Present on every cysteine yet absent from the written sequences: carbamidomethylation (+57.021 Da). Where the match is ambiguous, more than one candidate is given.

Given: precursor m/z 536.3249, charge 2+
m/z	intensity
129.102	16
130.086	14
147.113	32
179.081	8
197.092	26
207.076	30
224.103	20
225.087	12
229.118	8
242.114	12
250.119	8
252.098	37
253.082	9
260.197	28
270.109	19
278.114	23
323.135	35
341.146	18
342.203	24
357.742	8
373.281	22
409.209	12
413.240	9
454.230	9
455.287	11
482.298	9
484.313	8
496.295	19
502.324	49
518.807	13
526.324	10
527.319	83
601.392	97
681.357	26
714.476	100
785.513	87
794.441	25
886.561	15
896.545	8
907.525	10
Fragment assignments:
147.11  y_1
260.20  y_2
373.28  y_3
601.39  y_5
714.48  y_6
357.74  y_6^2+
129.10  y_1-H2O
130.09  y_1-NH3
341.15  b_3-NH3
454.23  b_4-NH3
681.36  b_6-H2O
794.44  b_7-H2O
907.53  b_8-H2O
527.32  precursor-H2O^2+
229.12  IN[Deamidated] internal
342.20  LIN[Deamidated] internal
455.29  LIN[Deamidated]I internal
Best match: KDNLIN[Deamidated]IIK, almost certain
Modifications: deamidation on N6 | Calculated monoisotopic mass: 1070.6336 Da | Precursor mass error: +1.6 ppm | Matched intensity: 53% | Backbone bonds with an ion: 5 of 8 | Measured neutral mass: 1070.635 Da | Residues the ladder does not order: K1-N3, I5-N6

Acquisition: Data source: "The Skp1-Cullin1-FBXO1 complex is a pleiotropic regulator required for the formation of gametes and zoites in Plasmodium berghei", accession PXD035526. Sample source (organism): Plasmodium berghei anka. Formaldehyde-fixed parasites lysed in RIPA, anti-HA magnetic bead immunoprecipitation, on-bead urea reduction/alkylation and trypsin digestion, C18 desalting; nanoLC-ESI-MS/MS DDA on Q Exactive Plus or Orbitrap Fusion Lumos, 90 min C18 gradient. Conditions of this sample: strain: ANKA; extract: anti-HA co-immunoprecipitation.